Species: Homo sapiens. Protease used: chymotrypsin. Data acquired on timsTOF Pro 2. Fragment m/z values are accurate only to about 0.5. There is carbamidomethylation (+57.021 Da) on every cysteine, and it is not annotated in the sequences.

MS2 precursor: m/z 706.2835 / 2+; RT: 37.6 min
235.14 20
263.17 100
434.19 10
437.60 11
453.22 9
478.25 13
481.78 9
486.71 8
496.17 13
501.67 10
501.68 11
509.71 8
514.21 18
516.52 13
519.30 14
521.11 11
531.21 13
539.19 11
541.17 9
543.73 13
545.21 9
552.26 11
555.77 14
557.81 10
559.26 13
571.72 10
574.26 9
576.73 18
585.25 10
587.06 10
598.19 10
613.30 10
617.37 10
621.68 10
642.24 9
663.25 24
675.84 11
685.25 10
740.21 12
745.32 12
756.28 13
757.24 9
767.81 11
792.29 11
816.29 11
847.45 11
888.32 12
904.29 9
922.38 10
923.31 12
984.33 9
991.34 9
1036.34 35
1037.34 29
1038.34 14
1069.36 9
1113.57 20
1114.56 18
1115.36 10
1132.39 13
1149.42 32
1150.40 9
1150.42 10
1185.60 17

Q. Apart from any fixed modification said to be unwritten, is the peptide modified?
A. No, nothing to report.

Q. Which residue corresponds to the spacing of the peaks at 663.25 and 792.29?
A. Between the peaks lies a gap of 129.04, matching glutamate (E), for which the residue mass is 129.04.

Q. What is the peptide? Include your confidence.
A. DFNGNDEEDLPF
Certainty: 0.99

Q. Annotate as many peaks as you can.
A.
263.17	y2
1036.34	b9
1149.42	y10 or b10
1037.34	b9 M+1
663.25	b6
235.14	a2
1132.39	b10-NH3
531.21	b5-NH3
792.29	b7
434.19	b4
904.29	b8-NH3